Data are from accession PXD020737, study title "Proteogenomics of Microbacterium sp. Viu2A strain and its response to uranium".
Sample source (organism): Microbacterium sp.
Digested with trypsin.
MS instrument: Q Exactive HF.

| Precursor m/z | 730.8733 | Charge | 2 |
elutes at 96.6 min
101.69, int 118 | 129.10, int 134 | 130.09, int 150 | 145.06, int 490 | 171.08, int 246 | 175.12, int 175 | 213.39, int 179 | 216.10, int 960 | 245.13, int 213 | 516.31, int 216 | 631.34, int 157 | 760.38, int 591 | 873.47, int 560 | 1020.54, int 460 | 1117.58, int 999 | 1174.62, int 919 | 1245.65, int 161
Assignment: SGAAGPFLEDVLER, probability 99%
Elemental formula: C64H101N17O22
Precursor error: +0.9 ppm
Explained intensity: 88%
Observed mass: 1459.732 Da
Order not shown by the fragments: S1-G2, V11-E13
Assignments: 1117.58: y9; 216.10: b3; 1174.62: y10; 760.38: y6; 873.47: y7; 145.06: b2; 1020.54: y8; 516.31: y4; 245.13: int PF; 175.12: y1; 1245.65: y11; 631.34: y5